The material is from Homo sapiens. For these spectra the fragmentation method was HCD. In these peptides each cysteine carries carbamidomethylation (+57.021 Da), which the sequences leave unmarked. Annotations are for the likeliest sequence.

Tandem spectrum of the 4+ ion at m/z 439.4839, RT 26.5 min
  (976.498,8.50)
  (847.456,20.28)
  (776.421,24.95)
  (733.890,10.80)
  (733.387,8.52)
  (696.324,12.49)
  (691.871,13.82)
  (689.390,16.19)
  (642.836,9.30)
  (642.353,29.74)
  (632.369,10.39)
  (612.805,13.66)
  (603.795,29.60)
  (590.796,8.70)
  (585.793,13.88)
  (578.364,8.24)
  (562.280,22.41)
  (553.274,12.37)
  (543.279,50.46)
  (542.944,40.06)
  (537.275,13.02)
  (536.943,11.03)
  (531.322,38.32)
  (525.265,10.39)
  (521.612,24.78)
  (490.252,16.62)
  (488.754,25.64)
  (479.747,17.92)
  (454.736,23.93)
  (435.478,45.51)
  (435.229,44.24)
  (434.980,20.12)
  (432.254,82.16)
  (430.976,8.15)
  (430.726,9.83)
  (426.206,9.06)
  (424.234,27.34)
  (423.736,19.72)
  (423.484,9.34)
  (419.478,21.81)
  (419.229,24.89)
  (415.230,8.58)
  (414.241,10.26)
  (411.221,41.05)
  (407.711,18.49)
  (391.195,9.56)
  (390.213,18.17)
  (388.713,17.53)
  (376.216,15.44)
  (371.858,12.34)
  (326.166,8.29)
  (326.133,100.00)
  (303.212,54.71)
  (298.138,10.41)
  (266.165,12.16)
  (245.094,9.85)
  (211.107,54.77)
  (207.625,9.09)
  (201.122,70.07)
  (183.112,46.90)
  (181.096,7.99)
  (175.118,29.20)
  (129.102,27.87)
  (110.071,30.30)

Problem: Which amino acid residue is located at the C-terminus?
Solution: The residue is glycine (G).

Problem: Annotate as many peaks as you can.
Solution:
y5	531.32
y5^2+	266.17
y6	632.37
y7	689.39
y8	776.42
y8^2+	388.71
y9	847.46
y9^2+	424.23
y10	976.50
y10^2+	488.75
y11^3+	371.86
y12^2+	585.79
y14^2+	691.87
y16^3+	542.94
b6	642.35
b7^2+	390.21
b8^2+	454.74
b9^2+	490.25
b11^2+	562.28
b12^2+	612.81
y4-18	414.24
y9-18^2+	415.23
y10-18^2+	479.75
b6-64	578.36
b10-17^2+	525.27
b11-18^2+	553.27
b12-18^2+	603.80
parent-64^4+	423.48
parent-18^4+	434.98
parent-17^4+	435.23
imm. H	110.07
parent-17^4+ isotope	435.48
y16^3+ isotope	543.28

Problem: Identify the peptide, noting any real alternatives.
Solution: {"KPM(ox)VLGHEASGTVEKVG": "good, 90%"}

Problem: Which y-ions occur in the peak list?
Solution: y5, y6, y7, y8, y9, y10, y11, y12, y14 and y16.

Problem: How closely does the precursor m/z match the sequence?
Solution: Theory gives m/z 439.4831; the error is then +1.8 ppm.

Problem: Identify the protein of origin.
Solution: Sorbitol dehydrogenase (SORD, Q00796), residues 64 to 80.

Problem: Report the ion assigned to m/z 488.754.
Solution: m/z 488.754 corresponds to y10^2+, i.e. the last 10 residues (EASGTVEKVG), charge 2+.